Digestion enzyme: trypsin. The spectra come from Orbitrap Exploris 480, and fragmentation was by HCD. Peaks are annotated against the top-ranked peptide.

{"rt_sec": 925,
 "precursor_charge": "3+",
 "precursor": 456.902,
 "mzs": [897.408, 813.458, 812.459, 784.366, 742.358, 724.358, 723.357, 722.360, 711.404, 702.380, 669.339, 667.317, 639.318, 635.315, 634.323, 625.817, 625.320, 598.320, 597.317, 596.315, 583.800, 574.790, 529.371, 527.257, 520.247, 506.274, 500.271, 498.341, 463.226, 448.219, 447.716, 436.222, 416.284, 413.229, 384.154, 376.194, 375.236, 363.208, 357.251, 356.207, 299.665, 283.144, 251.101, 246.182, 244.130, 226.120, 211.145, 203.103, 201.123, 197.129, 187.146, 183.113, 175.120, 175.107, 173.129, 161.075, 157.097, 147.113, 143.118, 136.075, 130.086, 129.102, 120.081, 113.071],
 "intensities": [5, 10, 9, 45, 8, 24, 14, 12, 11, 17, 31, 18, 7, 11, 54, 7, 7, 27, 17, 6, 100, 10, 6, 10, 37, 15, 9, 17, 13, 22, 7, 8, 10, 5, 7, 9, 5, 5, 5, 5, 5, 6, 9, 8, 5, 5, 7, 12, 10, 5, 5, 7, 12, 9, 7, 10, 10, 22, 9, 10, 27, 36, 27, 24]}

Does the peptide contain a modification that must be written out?
No reportable modification.

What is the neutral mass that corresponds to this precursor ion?
The value is 1367.684 Da, the product of (m/z − 1.00728) and 3.

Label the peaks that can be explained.
175.12 (y1), 376.19 (y3), 463.23 (y4), 520.25 (y5), 667.32 (y6), 897.41 (y8), 527.26 (y9^2+), 583.80 (y10^2+), 634.32 (y11^2+), 203.10 (b2), 702.38 (b6), 574.79 (y10-H2O^2+), 625.32 (y11-H2O^2+), 625.82 (y11-NH3^2+), 175.11 (a2), 120.08 (Imm-F)

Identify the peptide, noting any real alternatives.
- TTLRTEFGSNSR 99%

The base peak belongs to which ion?
Identity of m/z 583.800: y10^2+ - the last 10 residues (LRTEFGSNSR), charge 2+.

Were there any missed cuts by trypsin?
Count: 1. Location: after R4.

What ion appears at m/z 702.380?
m/z 702.380 = b6; the first 6 residues (TTLRTE), charge 1+.